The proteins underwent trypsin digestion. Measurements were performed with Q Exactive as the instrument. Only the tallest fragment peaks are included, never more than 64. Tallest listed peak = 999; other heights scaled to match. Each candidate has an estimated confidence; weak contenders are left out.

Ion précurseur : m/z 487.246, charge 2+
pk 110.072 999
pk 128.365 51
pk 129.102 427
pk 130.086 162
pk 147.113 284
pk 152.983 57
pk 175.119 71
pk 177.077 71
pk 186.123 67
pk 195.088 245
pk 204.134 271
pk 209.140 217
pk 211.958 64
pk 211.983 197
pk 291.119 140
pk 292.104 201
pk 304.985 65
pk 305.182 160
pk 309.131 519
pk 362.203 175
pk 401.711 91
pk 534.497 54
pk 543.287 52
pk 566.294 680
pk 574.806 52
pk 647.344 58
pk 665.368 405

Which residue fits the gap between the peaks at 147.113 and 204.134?
Measured gap 57.021 versus residue mass 57.021: a match to glycine (G).

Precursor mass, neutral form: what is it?
By the relation M = (m/z − 1.00728) × 2, M is 972.477 Da.

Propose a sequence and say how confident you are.
NGHVGFGTGK
Conf.: very strong, 99%
Alternative assignments: none close

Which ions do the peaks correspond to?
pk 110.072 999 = imm H
pk 128.365 51 = ?
pk 129.102 427 = y_1-H2O
pk 130.086 162 = y_1-NH3
pk 147.113 284 = y_1
pk 152.983 57 = ?
pk 175.119 71 = ?
pk 177.077 71 = ?
pk 186.123 67 = y_2-H2O
pk 195.088 245 = internal GH
pk 204.134 271 = y_2
pk 209.140 217 = ?
pk 211.958 64 = ?
pk 211.983 197 = ?
pk 291.119 140 = b_3-H2O
pk 292.104 201 = b_3-NH3
pk 304.985 65 = ?
pk 305.182 160 = y_3
pk 309.131 519 = b_3
pk 362.203 175 = y_4
pk 401.711 91 = y_8++
pk 534.497 54 = ?
pk 543.287 52 = ?
pk 566.294 680 = y_6
pk 574.806 52 = ?
pk 647.344 58 = y_7-H2O
pk 665.368 405 = y_7

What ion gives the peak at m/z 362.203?
At m/z 362.203 the ion is y_4, which denotes the last 4 residues (GTGK), charge 1+.